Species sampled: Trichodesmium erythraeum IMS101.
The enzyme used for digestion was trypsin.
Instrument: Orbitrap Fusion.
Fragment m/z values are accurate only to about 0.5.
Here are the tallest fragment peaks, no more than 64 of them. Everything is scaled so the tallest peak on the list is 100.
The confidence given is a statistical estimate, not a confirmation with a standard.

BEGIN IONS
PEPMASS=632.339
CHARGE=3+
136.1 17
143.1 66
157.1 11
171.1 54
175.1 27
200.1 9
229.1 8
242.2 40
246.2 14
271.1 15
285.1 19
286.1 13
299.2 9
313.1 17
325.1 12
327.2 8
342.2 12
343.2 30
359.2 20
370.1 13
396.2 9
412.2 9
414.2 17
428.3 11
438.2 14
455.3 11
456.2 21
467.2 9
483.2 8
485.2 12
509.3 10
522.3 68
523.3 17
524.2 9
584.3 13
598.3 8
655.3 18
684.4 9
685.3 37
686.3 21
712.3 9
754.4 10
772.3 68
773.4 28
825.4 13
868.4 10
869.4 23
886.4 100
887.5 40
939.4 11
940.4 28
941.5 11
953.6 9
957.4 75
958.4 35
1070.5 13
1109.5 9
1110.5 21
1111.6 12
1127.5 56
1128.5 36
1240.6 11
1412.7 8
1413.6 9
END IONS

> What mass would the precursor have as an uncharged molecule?
Take the m/z, subtract 1.00728, multiply what remains by 3, and you get 1893.995 Da.

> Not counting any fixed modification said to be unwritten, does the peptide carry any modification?
No, there is none to report.

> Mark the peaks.
ion	m/z
Y immonium	136.1
a(2)	143.1
y(1)-H2O or b(4)++	157.1
b(2)	171.1
y(1)	175.1
y(2)-NH3	229.1
b(3)	242.2
y(2)	246.2
a(4)	285.1
b(4)	313.1
y(3)-NH3 or a(5)	342.2
y(5)++	343.2
y(3)	359.2
b(5)	370.1
a(6)	455.3
b(6)	483.2
y(4)	522.3
y(4) M+1	523.3
b(8)	655.3
y(5)	685.3
y(5) M+1	686.3
y(14)-H2O++ or y(6)-H2O	754.4
y(6)	772.3
y(6) M+1	773.4
b(10) or b(17)++	825.4
y(7)-H2O	868.4
y(7)-NH3	869.4
y(7)	886.4
y(7) M+1	887.5
y(8)-H2O	939.4
y(8)-NH3	940.4
y(8)-NH3 M+1	941.5
y(8)	957.4
y(8) M+1	958.4
y(9)	1070.5
y(10)-NH3	1110.5
y(10)-NH3 M+1	1111.6
y(10)	1127.5
y(10) M+1	1128.5
y(11)	1240.6
y(13)	1412.7
y(13) M+1	1413.6

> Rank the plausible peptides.
AVAAGIGDIGLANSYYLAR
Estimated confidence: 0.99

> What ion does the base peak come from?
m/z: 886.4 | Ion: y(7) | Description: the last 7 residues (NSYYLAR), charge 1+

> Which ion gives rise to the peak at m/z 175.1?
What appears at m/z 175.1 is y(1), namely the last residue (R), charge 1+.

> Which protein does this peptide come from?
Extracellular solute-binding protein, family 1 (Tery_3377, Q10Z45), residues 216 to 234.

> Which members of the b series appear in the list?
b2, b3, b4, b5, b6 and b8.